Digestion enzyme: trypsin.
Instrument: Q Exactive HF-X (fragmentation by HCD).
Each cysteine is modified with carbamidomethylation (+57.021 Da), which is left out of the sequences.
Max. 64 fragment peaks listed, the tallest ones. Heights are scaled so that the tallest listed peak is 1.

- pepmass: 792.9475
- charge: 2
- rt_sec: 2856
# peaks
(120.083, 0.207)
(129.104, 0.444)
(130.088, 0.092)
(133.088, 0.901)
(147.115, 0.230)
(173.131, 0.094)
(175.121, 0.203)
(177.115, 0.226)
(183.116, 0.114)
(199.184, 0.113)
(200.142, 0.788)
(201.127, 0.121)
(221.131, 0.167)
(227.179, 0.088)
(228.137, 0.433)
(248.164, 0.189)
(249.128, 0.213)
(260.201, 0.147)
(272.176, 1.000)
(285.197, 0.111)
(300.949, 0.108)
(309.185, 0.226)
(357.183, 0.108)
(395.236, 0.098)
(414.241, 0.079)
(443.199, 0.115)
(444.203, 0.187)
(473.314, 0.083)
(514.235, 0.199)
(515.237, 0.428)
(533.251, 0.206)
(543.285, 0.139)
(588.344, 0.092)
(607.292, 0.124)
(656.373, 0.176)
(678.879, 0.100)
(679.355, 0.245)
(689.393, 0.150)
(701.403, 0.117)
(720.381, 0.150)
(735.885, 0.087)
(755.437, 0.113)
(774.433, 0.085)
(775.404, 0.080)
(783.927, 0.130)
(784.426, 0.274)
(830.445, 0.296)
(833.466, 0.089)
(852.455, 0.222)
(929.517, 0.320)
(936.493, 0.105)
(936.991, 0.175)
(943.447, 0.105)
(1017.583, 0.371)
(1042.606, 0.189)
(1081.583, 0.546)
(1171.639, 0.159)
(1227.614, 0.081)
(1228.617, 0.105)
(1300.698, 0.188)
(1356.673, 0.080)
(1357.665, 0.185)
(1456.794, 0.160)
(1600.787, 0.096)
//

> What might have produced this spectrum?
1. KGVEELVEENAVLR 99%

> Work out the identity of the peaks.
175.121 y1; 701.403 y6; 830.445 y7; 929.517 y8; 1042.606 y9; 1171.639 y10; 1300.698 y11; 1456.794 y13; 285.197 b3; 414.241 b4; 543.285 b5; 656.373 b6; 755.437 b7; 720.381 y13-NH3 2+; 784.426 precursor-NH3 2+

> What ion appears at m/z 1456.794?
mz=1456.794; ion=y13; description=the last 13 residues (GVEELVEENAVLR), charge 1+

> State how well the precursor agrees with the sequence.
The theoretical m/z is 792.9332, which gives an error of +18.0 ppm.